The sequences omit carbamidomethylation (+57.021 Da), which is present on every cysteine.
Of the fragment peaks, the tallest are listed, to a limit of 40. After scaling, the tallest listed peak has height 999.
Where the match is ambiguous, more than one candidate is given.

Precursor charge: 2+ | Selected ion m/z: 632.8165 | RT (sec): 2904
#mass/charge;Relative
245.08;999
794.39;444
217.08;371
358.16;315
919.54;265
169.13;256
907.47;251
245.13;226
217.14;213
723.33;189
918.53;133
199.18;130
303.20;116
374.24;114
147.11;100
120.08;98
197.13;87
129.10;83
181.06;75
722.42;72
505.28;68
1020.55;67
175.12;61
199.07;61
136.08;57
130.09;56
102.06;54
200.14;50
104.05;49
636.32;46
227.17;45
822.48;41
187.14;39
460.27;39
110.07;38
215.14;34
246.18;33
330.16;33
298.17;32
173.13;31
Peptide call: DELLASMMAGVK
ID confidence: 0.99
Modifications: none | Error: -1.5 ppm | Bond coverage: 9 of 11 | From protein: Telomere length regulation protein TEL2 homolog (TELO2, Q9Y4R8) | Species: Homo sapiens | Stretches of unproven order: D1-E2, A5-S6
Assignments: [(245.08, "b2"), (794.39, "y8"), (217.08, "a2"), (358.16, "b3"), (907.47, "y9"), (199.18, "internal-LL-CO"), (303.20, "y3"), (374.24, "y4"), (147.11, "y1"), (129.10, "y1-H2O"), (505.28, "y5"), (1020.55, "y10"), (130.09, "y1-NH3"), (102.06, "imm E"), (104.05, "imm M"), (636.32, "y6"), (227.17, "internal-LL"), (246.18, "y2"), (330.16, "a3")]

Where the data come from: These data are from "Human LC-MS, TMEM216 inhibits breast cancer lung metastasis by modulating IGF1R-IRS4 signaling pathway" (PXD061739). Sample source (organism): Homo sapiens. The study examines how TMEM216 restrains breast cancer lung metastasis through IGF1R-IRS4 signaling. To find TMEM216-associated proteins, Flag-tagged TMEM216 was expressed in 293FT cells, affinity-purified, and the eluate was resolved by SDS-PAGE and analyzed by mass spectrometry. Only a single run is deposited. Recorded for this sample: strain: 293FT; material: cells; genotype: Flag-TMEM216 expression; treatment: Flag pull-down, bait TMEM216; extract: anti-Flag affinity eluate, SDS-PAGE gel band. The enzyme used for digestion was trypsin. Acquired on Q Exactive with HCD.